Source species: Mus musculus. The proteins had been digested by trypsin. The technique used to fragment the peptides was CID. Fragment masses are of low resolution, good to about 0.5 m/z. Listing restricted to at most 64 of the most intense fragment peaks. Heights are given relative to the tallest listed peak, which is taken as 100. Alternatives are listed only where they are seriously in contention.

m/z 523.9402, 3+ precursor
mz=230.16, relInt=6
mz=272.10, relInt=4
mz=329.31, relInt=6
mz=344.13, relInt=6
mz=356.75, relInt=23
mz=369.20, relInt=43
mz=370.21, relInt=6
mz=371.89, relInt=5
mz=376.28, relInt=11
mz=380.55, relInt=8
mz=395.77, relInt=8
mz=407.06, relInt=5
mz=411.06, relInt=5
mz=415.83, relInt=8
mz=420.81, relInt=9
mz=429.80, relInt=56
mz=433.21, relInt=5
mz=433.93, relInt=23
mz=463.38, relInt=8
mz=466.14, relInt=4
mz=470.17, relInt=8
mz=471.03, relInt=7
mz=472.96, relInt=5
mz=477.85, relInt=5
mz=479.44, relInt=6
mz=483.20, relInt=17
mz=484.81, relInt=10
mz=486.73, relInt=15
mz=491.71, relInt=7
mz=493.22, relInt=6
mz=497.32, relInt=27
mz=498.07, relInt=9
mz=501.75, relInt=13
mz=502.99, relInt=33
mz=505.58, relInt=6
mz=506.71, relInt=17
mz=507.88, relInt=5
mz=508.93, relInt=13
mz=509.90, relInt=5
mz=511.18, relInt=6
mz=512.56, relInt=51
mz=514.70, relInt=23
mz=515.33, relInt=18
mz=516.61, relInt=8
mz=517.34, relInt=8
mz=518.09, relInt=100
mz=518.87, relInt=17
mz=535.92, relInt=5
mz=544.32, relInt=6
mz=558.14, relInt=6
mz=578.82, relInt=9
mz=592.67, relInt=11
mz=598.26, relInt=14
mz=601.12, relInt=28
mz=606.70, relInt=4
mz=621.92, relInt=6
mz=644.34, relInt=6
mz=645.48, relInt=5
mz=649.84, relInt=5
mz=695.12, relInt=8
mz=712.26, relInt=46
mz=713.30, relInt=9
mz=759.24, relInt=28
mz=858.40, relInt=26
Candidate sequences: {"(tmt)-VSLDDVNDNPPR": 0.99}
Modified residues: a TMT 6/10/11-plex tag on the N-terminus
Monoisotopic mass: 1568.7997 Da
Error: -0.6 ppm
Matched intensity: 50%
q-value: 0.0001
Source protein: FAT atypical cadherin 1 (Fat1, A0A1L1SQU7)
Position in protein: 916-927
Observed mass: 1568.799 Da
Fragment matches:
mz,ion
518.09,parent-H2O+++
429.80,b6++
712.26,y6+
369.20,y3+
759.24,b5+
601.12,b9++
858.40,b6+
356.75,y6++
483.20,y4+
486.73,b7++
598.26,y5+
420.81,b6-H2O++
713.30,y6+ 13C
544.32,b8++
329.31,b1+
644.34,b4+
370.21,y3+ 13C
649.84,b10++
466.14,y4-NH3+
272.10,y2+